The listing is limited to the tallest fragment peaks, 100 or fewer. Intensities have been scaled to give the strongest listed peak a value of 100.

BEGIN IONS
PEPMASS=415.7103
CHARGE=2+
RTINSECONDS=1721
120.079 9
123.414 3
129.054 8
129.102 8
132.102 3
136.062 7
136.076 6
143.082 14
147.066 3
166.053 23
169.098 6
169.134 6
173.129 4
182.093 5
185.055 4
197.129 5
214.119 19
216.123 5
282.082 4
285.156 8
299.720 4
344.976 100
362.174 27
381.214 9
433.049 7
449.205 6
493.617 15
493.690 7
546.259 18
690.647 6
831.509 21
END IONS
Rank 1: AAAAPSPVM(ox)
Estimated probability: 98%
Modified residues: oxidation on M9
Formula: C35H59N9O12S
Theoretical neutral mass: 829.4004 Da
Mass error: +6.8 ppm
Cleavages seen: 6 of 8
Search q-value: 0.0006
Protein: Single-stranded DNA-binding protein 4 (SSBP4, Q9BWG4)
Organism: Homo sapiens
Order not fixed by the main ion series: P7-V8
Marked peaks:
143.082,b2
166.053,y1
214.119,b3
285.156,b4
362.174,y3
381.214,int PSPV
449.205,y4
546.259,y5

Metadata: Taxon: Homo sapiens. The sample: strain: C1R.B*35:01; material: B-lymphoblastoid cells; genotype: transfected with HLA-B*35:01; treatment: uninfected; extract: HLA class I peptides immunopurified with W6/32 antibody; fraction: pool 1. No protease step here; the peptides were measured undigested. These spectra were measured on Q Exactive.